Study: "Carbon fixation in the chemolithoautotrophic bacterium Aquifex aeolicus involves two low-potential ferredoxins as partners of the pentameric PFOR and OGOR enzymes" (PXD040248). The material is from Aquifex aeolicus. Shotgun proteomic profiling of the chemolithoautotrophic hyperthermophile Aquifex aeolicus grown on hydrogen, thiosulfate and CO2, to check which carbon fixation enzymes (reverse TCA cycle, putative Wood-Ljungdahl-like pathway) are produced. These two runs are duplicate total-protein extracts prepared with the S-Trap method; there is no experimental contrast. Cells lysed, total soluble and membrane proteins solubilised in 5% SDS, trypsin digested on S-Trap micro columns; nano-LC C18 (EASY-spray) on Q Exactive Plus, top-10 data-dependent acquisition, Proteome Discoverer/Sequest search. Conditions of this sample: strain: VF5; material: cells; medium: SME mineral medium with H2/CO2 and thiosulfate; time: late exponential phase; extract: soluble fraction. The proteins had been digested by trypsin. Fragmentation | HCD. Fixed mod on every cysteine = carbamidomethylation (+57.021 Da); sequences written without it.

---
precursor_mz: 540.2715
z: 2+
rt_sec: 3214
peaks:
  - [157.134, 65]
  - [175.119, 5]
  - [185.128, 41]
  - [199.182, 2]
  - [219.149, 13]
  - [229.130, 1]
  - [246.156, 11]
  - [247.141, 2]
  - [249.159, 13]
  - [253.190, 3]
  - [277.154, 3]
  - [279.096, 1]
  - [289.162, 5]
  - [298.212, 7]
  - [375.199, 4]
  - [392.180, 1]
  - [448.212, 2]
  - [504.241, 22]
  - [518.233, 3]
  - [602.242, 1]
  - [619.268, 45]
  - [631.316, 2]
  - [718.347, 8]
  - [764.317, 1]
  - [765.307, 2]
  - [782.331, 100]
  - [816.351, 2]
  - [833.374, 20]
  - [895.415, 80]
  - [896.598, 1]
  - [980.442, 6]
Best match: AIIYN[Deamidated]EEAR 99%
Precursor mass error: -1.0 ppm | Bond coverage: 7 of 8 | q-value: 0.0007 | Protein match: Chaperonin GroEL (groEL, O67943) | Protein's organism: Aquifex aeolicus | Residues the ladder does not order: A1-I2
What each peak is:
y6	782.33
y7	895.42
a2	157.13
y5	619.27
b2	185.13
y4	504.24
int. IY-CO	249.16
y2	246.16
b3	298.21
y1	175.12
y3	375.20
int. IY	277.15
y6-NH3	765.31
y7++	448.21
int. IYN[Deamidated]	392.18
y6-H2O	764.32
y2-NH3	229.13
y5-NH3	602.24
int. YN[Deamidated]	279.10